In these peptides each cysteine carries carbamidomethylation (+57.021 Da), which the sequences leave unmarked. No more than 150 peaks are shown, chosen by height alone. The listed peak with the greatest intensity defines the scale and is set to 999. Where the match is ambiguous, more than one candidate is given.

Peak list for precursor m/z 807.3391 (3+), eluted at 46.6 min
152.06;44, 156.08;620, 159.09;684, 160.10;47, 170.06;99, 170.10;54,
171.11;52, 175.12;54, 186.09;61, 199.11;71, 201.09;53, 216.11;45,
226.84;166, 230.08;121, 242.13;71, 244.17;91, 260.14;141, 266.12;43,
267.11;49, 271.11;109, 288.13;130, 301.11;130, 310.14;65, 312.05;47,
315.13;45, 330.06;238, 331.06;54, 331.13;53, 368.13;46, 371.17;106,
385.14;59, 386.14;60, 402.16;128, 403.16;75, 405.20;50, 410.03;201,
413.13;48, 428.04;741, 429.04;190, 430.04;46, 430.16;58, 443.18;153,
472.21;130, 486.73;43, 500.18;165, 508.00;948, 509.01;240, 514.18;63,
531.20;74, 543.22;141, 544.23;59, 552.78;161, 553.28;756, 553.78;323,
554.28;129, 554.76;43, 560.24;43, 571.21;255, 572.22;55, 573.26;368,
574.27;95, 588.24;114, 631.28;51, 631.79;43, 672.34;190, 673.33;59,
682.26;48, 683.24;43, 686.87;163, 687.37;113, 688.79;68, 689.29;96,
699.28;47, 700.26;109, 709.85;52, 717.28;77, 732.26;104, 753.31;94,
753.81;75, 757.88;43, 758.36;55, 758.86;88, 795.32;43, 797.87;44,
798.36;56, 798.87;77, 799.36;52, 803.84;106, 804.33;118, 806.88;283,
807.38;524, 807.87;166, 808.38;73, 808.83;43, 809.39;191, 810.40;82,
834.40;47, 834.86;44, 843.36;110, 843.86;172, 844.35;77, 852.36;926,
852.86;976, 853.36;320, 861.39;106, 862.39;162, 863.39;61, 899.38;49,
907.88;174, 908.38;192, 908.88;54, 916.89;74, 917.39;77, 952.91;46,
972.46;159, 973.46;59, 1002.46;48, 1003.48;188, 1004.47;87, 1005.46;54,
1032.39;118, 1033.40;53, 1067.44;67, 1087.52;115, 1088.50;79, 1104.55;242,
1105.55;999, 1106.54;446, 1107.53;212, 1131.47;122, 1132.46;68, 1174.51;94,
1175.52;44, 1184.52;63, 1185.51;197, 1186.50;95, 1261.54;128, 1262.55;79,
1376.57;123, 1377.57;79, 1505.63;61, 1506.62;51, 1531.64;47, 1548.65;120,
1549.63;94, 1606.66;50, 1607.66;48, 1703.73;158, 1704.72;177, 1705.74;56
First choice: WTDNAEPTEDSSDYHVTTSQH
Est. probability: 0.99
PTMs: none
Calculated mass: 2418.9836 Da
Organism: Escherichia coli
Residues the ladder does not order: W1-T2, D3-A5, S12-D13, H15-V16, S19-Q20
Matched peaks: y1 = 156.08; imm W = 159.09; imm W iso1 = 160.10; y3 2+ = 186.09; a2 = 260.14; y2-H2O = 266.12; y2-NH3 = 267.11; b2 = 288.13; int(DNA) = 301.11; int(NAE) = 315.13; int(TDN) = 331.13; y3 = 371.17; int(TDNA) = 402.16; int(TDNA) iso1 = 403.16; y7 2+ = 405.20; int(DNAE) = 430.16; int(PTED) = 443.18; y4 = 472.21; y8 2+ = 486.73; b4-NH3 = 500.18; a5 = 560.24; b5-NH3 = 571.21; b5-NH3 iso1 = 572.22; y5 = 573.26; y5 iso1 = 574.27; b5 = 588.24; y11 2+ = 631.28; y12 2+ = 688.79; a6 = 689.29; b6-H2O = 699.28; b6-NH3 = 700.26; b6 = 717.28; y13 2+ = 753.31; y13 2+ iso1 = 753.81; y14-NH3 2+ = 795.32; y14 2+ = 803.84; y14 2+ iso1 = 804.33; y7 = 809.39; y7 iso1 = 810.40; y15-H2O 2+ = 843.36; y15-NH3 2+ = 843.86; y15 2+ = 852.36; y15 2+ iso1 = 852.86; y15 2+ iso2 = 853.36; y16-H2O 2+ = 907.88; y16-H2O 2+ iso1 = 908.38; y16-H2O 2+ iso2 = 908.88; y16 2+ = 916.89; y16 2+ iso1 = 917.39; y8 = 972.46; y8 iso1 = 973.46; y10 = 1174.51; y10 iso1 = 1175.52; y11 = 1261.54; y12 = 1376.57; y12 iso1 = 1377.57; y13 = 1505.63; y13 iso1 = 1506.62; y14 = 1606.66; y14 iso1 = 1607.66; y15 = 1703.73

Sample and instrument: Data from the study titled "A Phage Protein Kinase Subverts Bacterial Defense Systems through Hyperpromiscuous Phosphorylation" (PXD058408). Species of origin: Escherichia coli. Cells were lysed in guanidinium buffer, proteins precipitated on filter plates and digested with trypsin, and phosphopeptides enriched with Fe-NTA beads. Peptides were produced with trypsin as the protease. The experiment used HCD for fragmentation.